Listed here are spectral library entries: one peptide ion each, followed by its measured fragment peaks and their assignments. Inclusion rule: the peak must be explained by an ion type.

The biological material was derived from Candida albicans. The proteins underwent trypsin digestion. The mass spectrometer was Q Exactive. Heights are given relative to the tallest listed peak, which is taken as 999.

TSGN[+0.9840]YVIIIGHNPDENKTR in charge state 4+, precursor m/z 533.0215
161.0922	104	a2
167.0926	36	int(GH-CO)
175.1192	69	y1
185.1648	75	int(VI-CO)
189.0872	72	b2
195.0880	112	int(GH)
199.1804	128	int(II-CO)
213.1601	47	int(VI)
227.1756	73	int(II)
235.1442	49	int(YV-CO)
252.1095	92	int(HN)
260.0869	45	int(SGN[+0.9840])
263.1397	50	int(YV)
276.1676	49	y2
308.1717	57	int(IGH)
309.1295	81	int(GHN)
336.1169	100	int(GN[+0.9840]Y)
404.2622	33	y3
422.2144	67	int(IGHN)
506.1921	36	b5-H2O
518.3061	66	y4
524.2072	30	b5
605.2536	54	b6-H2O
623.2793	37	b6
647.3464	111	y5
762.3832	40	y6
842.4124	59	y7-NH3
859.4260	999	y7
956.4355	64	y8-NH3
973.4706	615	y8
1110.5336	303	y9
1150.5354	57	y10-NH3
1167.5453	780	y10
1263.6110	109	y11-NH3
1280.6400	857	y11
1376.7079	90	y12-NH3
1393.7186	612	y12
1506.8007	708	y13
1605.8721	274	y14
1768.9520	60	y15
Certainty: 0.95

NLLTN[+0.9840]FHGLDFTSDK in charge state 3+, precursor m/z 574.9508
200.1397	587	a2
228.1345	175	b2
262.1401	296	y2
597.2865	124	y5
882.4163	665	y8
1019.4813	999	y9
1166.5486	421	y10
1281.5865	89	y11
1382.6188	551	y12
1477.6984	261	y13-H2O
1495.7054	510	y13
Certainty: 0.98

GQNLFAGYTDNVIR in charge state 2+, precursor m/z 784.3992
120.0811	84	immonium F
136.0758	40	immonium Y
169.0607	62	b2-NH3
175.1193	86	y1
186.0875	217	b2
200.1396	74	int(NL-CO)
228.1349	49	int(NL)
283.1055	86	b3-NH3
300.1302	204	b3
375.2047	42	int(NLF)
385.2226	52	a4
413.2128	75	b4
501.3148	222	y4
616.3423	43	y5
717.3904	136	y6
880.4598	137	y7
937.4742	766	y8
1008.5105	952	y9
1155.5789	999	y10
1268.6702	137	y11
Certainty: 0.99

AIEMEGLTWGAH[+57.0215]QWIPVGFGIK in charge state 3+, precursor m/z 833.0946
185.1284	231	b2
187.0718	25	int(EG)
197.1277	24	int(PV)
233.0957	61	int(EM-CO)
243.0807	61	int(EM-H2O)
254.1517	32	int(PVG)
260.1955	28	y2
261.0907	53	int(EM)
266.1259	29	int(AH[+57.0215])
314.1706	178	b3
317.2189	82	y3
323.1475	54	int(H[+57.0215]Q)
464.2885	66	y4
521.3074	243	y5
571.3246	106	int(PVGFGI)
620.3747	35	y6
669.8708	53	y11²⁺
705.3787	49	y12²⁺
717.4296	999	y7
830.5162	208	y8
962.5143	62	y17²⁺
1016.5935	163	y9
1144.6467	80	y10
1466.7810	191	y13
1652.8546	161	y14
1753.9039	275	y15
1924.0208	388	y17
Certainty: 0.90

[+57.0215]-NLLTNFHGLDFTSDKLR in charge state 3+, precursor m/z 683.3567
144.0768	121	a1
172.0717	117	b1
175.1191	83	y1
200.1395	88	y3-NH3²⁺
216.0982	45	int(TN)
257.1610	499	a2
268.1299	45	b2-NH3
285.1584	148	b2
416.2983	202	y3
423.1980	58	int(HGLD)
576.3053	49	y10²⁺
618.3594	128	y5
719.4026	155	y6
866.4718	324	y7
964.4755	36	y8-NH3
981.4993	308	y8
1094.5818	173	y9
1151.6067	999	y10
1270.6615	63	y11-H2O
1288.6631	814	y11
1435.7351	175	y12
1532.7529	47	y13-NH3
1549.7710	139	y13
1632.8148	95	y14-H2O
1650.8206	586	y14
1745.8990	253	y15-H2O
1763.9076	816	y15
Certainty: 0.90